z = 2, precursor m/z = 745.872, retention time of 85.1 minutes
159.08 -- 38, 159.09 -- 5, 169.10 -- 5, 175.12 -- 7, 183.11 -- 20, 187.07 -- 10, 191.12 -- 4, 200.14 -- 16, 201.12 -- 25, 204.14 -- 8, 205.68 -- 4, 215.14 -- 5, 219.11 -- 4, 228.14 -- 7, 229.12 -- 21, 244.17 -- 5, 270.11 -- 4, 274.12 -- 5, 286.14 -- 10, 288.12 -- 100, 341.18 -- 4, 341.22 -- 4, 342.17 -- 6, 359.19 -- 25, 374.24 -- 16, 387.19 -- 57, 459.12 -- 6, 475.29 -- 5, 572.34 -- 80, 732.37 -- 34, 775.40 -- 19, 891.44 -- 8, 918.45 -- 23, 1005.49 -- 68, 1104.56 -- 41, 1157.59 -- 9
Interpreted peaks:
- y_2 +GK, 204.14
- y_4 +GL, 374.24
- y_5 +T, 475.29
- y_6 +P, 572.34
- y_7 +C(+57.02), 732.37
- y_8 +W, 918.45
- y_9 +S, 1005.49
- y_10 +V, 1104.56
- b_2 +TG, 159.08
- b_3 +E, 288.12
- b_4 +V, 387.19
- b_3-H2O, 270.11
- a_4, 359.19
- int. GE, 187.07
- int. EV-CO, 201.12
- int. GLG, 228.14
- int. EV, 229.12
- int. SW, 274.12
- int. GEV, 286.14
Peptide: TGEVVSWC(+57.02)PTGLGK 0.99
Modified residues: carbamidomethylation on C8
Elemental formula: C65H103N17O21S
Calculated mass: 1489.7235 Da
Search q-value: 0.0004
Protein match: Rieske domain-containing protein (THAPSDRAFT_29842, B8CBE4)
Protein positions: 112-125
Residues the ladder does not order: T1-G2, G11-L12, G13-K14

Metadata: Experimental condition: organism: Thalassiosira pseudonana; strain: CCMP1335; material: whole cells; treatment: cobalt added (no zinc); time: log phase; medium: EDTA-buffered trace metal seawater medium. The protein sample was treated with trypsin for digestion. The peptides were measured on Q Exactive.